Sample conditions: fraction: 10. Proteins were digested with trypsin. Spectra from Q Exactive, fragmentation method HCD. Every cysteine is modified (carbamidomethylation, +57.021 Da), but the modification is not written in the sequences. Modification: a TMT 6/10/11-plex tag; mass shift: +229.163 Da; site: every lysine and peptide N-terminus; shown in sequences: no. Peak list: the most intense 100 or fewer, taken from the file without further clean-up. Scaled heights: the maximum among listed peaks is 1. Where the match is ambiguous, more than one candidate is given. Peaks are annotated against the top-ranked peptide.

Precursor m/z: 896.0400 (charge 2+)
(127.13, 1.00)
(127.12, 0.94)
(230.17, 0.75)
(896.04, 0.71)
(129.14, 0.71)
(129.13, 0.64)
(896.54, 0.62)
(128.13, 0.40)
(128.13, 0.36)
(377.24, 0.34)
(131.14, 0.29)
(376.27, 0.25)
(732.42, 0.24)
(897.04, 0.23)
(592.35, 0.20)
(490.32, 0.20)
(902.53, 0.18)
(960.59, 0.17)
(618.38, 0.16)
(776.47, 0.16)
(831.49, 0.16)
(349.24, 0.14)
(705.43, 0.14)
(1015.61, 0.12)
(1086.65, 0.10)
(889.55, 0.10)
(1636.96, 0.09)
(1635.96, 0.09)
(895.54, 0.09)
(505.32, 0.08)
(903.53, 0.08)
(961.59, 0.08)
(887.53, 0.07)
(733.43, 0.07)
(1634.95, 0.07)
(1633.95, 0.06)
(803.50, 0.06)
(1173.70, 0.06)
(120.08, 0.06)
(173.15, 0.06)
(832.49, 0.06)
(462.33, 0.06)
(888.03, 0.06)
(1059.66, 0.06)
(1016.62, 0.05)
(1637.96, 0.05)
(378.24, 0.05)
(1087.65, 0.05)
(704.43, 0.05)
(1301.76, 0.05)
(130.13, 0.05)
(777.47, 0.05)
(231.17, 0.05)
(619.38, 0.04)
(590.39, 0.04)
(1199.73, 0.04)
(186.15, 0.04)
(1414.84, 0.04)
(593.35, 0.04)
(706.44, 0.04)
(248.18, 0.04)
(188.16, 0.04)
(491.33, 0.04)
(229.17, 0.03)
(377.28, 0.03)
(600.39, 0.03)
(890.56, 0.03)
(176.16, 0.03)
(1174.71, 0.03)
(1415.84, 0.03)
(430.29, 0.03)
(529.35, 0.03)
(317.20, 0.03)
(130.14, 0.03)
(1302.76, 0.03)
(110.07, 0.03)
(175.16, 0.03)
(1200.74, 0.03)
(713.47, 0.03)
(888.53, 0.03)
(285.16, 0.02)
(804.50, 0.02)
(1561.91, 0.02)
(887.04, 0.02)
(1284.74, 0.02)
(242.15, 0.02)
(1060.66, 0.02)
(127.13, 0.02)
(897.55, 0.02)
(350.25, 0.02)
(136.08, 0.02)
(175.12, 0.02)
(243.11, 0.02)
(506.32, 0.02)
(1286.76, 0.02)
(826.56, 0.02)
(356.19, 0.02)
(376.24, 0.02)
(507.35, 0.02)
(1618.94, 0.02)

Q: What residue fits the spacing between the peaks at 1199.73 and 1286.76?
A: The interval measures 87.03 and matches serine (S), residue mass 87.03.

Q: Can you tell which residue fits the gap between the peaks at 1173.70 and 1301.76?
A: They sit 128.06 apart, and that matches glutamine (Q) (residue mass 128.06).

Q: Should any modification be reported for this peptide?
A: No, there is none to report.

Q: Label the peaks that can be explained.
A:
y1: 376.27
y2: 505.32
y3: 592.35
y4: 705.43
y5: 776.47
y6: 889.55
y7: 960.59
y8: 1059.66
y9: 1173.70
y10: 1301.76
y11: 1414.84
b1: 377.24
b2: 490.32
b3: 618.38
b4: 732.42
b5: 831.49
b6: 902.53
b7: 1015.61
b8: 1086.65
b9: 1199.73
b10: 1286.76
y10-NH3: 1284.74
a1: 349.24
a2: 462.33
a3: 590.39
a4: 704.43
a5: 803.50
precursor-H2O++: 887.04
precursor-NH3++: 887.53
precursor++: 896.04
int LQ: 242.15
int QN: 243.11
int NVA: 285.16
int LQN: 356.19
imm(F): 120.08
cleaved tag: 230.17
tag reporter: 127.12
tag reporter: 127.13
tag reporter: 127.13
tag reporter: 128.13
tag reporter: 128.13
tag reporter: 129.13
tag reporter: 129.14
tag reporter: 130.13
tag reporter: 130.14
tag reporter: 131.14
cleaved tag M+1: 231.17
a1 M+1: 350.25
y1 M+1: 377.28
b1 M+1: 378.24
b2 M+1: 491.33
y2 M+1: 506.32
y3 M+1: 593.35
b3 M+1: 619.38
y4 M+1: 706.44
b4 M+1: 733.43
y5 M+1: 777.47
a5 M+1: 804.50
b5 M+1: 832.49
precursor-NH3++ M+1: 888.03
precursor-NH3++ M+2: 888.53
y6 M+1: 890.56
precursor++ M+1: 896.54
precursor++ M+2: 897.04
precursor++ M+3: 897.55
b6 M+1: 903.53
y7 M+1: 961.59
b7 M+1: 1016.62
y8 M+1: 1060.66
b8 M+1: 1087.65
y9 M+1: 1174.71
b9 M+1: 1200.74
y10 M+1: 1302.76
y11 M+1: 1415.84

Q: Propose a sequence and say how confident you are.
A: FLQNVALALSEK [0.99]